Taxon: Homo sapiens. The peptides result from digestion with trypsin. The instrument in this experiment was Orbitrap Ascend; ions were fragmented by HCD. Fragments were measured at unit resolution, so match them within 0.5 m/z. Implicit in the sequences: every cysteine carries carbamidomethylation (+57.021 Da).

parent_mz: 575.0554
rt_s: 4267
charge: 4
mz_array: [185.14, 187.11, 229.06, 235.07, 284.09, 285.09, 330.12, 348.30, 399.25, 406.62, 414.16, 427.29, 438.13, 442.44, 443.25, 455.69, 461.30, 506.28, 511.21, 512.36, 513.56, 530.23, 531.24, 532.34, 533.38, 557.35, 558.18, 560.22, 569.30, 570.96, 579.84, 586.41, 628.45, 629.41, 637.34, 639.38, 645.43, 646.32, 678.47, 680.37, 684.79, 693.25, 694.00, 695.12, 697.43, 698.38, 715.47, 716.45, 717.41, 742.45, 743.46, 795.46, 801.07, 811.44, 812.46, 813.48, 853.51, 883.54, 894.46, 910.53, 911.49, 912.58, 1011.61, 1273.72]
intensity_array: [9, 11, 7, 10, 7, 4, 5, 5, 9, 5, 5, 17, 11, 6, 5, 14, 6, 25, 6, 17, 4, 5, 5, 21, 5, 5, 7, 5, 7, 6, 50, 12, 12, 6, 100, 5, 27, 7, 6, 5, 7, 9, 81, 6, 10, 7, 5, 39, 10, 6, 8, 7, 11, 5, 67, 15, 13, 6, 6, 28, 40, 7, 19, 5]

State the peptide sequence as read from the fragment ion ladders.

The uncharged mass of the precursor at m/z 575.0554 (4+) is 2296.192 Da.

y ions read from the C-terminal end; the starting point is water plus a proton (19.018):
y 185.14: +166.12 = an unassigned stretch
y 348.30: +163.16 = Y
y 461.30: +113.00 = L/I
y 532.34: +71.04 = A
y 645.43: +113.09 = L/I
y 716.45: +71.02 = A
y 853.51: +137.06 = H
y 910.53: +57.02 = G
y 1011.61: +101.08 = T
y 1273.72: +262.11 = a gap that fits D + F, or D + M(+15.99), or M + M, or V + Y (order open)
Subtract the last y ion from the whole peptide (MH+): 1023.48 = an unassigned stretch

b ions, from the N-terminus, starting at a proton (1.007):
b2 284.09: +283.08 = a gap that fits P + W (order open)
b3 399.25: +115.16 = D
b4 512.36: +113.11 = L/I
b5 569.30: +56.94 = G
b6 697.43: +128.13 = K/Q
b7 812.46: +115.03 = D
b8 911.49: +99.03 = V

Given the precursor mass, the b ion at 911.49 and the y ion at 1273.72 break bonds that are 113.00 apart: L/I

The steps fix [283.08 Da]DLG(K/Q)DVL[262.11 Da]TGHALALY[166.12 Da], where a mass stands for residues that they leave open. Leu and Ile weigh the same, so both are written L.

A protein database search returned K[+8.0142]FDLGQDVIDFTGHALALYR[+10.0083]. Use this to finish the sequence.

283.08 Da is K[+8.0142]F, whose residues add up to 283.178.
262.11 Da is DF, whose residues add up to 262.095.
166.12 Da is R[+10.0083], whose residues add up to 166.109.
Peptide mass: 2296.197 Da (calculated).

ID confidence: very high
Peak assignments: 185.14 y1, 284.09 b2, 330.12 y2-18, 348.30 y2, 399.25 b3, 427.29 y7^2, 461.30 y3, 506.28 y9^2, 512.36 b4, 513.56 b4 13C, 532.34 y4, 533.38 y4 13C, 569.30 b5, 579.84 y10^2, 628.45 y11-18^2 or y5-17, 637.34 y11^2, 645.43 y5, 646.32 y5 13C, 680.37 b6-17, 694.00 y12^2, 697.43 b6, 716.45 y6, 717.41 y6 13C, 743.46 y13^2, 795.46 b7-17, 801.07 y14^2, 812.46 b7, 813.48 b7 13C, 853.51 y7, 894.46 b8-17, 910.53 y8, 911.49 b8, 912.58 b8 13C, 1011.61 y9, 1273.72 y11